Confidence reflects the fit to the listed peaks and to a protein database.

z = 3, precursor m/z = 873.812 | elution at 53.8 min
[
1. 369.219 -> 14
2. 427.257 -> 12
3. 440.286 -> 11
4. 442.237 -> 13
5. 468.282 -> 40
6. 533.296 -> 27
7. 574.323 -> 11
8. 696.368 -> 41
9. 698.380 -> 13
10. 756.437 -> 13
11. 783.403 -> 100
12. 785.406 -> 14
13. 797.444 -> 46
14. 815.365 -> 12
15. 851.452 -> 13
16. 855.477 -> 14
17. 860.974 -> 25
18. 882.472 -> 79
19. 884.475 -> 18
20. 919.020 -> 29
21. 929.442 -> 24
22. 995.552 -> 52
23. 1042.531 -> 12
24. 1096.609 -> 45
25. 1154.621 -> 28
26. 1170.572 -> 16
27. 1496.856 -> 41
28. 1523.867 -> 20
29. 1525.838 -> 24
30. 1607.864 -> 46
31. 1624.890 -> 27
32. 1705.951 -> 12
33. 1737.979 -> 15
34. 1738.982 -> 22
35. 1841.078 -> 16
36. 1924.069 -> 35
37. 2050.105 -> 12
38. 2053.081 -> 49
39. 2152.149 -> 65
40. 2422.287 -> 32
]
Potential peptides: {"TPIGVVETLKEGADITLVSYGSTLR": "99%"}
Elemental formula: C116H195N29O39
Calculated mass: 2618.4167 Da
Backbone bonds with an ion: 12 of 24
Precursor neutral mass: 2618.414 Da
Order not shown by the fragments: T1-I3, E7-T8, L9-G12, A13-I15, G21-R25
Ion assignments:
369.219  b4
440.286  a5
468.282  b5
533.296  y5
696.368  y6
698.380  y13++
783.403  y7
797.444  b8
860.974  b17-NH3++
882.472  y8
919.020  b18++
995.552  y9
1096.609  y10
1154.621  y22++
1607.864  b16-NH3
1624.890  b16
1737.979  b17
1738.982  b17 iso1
1924.069  b19
2053.081  y19
2152.149  y20

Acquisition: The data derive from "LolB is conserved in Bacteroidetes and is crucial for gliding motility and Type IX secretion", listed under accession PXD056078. The sample derives from Flavobacterium johnsoniae. The sample was digested using trypsin. The spectra were recorded on timsTOF Pro.